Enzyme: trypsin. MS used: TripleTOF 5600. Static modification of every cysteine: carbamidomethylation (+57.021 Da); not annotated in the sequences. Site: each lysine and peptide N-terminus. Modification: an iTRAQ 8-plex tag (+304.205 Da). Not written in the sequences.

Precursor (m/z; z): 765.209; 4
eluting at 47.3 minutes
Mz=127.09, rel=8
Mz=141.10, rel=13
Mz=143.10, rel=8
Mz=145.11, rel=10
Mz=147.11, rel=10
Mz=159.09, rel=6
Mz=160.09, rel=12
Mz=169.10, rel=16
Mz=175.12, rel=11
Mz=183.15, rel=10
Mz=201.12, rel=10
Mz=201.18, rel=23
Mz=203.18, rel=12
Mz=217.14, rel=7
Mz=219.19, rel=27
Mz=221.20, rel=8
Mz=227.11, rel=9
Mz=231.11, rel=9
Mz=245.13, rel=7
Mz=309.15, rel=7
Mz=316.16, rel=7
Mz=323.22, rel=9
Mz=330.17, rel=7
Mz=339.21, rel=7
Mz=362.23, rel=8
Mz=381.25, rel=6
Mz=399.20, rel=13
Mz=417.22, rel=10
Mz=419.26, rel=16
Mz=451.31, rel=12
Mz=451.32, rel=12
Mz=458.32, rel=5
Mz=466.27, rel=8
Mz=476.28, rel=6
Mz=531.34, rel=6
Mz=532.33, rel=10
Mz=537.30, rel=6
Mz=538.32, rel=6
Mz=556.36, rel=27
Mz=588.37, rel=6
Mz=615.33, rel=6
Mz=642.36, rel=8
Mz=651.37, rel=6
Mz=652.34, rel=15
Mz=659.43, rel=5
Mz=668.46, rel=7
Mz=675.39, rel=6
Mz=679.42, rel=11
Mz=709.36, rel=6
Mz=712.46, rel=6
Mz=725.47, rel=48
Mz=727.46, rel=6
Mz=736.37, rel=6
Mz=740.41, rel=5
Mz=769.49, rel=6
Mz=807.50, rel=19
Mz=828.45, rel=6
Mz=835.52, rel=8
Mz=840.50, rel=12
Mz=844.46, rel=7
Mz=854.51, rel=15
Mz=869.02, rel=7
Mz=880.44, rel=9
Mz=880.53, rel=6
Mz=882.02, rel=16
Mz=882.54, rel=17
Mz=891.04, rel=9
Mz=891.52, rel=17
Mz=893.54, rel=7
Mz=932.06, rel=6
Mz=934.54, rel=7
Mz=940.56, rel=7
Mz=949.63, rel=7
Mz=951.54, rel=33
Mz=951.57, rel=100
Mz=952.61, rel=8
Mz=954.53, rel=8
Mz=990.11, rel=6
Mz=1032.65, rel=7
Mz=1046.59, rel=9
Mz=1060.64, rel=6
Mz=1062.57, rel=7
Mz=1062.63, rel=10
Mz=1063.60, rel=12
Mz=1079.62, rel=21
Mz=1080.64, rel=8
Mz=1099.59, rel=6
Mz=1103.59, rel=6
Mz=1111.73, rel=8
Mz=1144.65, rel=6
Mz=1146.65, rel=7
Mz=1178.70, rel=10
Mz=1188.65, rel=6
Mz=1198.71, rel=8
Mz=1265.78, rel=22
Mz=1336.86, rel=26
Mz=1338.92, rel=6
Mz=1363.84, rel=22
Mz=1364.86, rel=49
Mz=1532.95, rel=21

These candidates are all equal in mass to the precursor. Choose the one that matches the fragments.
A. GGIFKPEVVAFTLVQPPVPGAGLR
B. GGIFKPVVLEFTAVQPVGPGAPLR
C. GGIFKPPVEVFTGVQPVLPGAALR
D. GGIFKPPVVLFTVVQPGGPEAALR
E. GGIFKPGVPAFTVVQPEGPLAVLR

E.

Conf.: 99%
What each peak is:
y9 951.57
b8 1364.86
y7 725.47
b5++ 556.36
a8 1336.86
b7 1265.78
y10 1079.62
b10 1532.95
b2 419.26
b12-H2O++ 882.02
y8 854.51
b11++ 840.50
b4 679.42
b3 532.33
internal-PAFT 417.22
y11 1178.70
b12++ 891.04
b1 362.23
y6 668.46
b13++ 940.56
y9-NH3 934.54
b13-NH3++ 932.06
y9++ 476.28
b14++ 990.11
y22+++ 880.53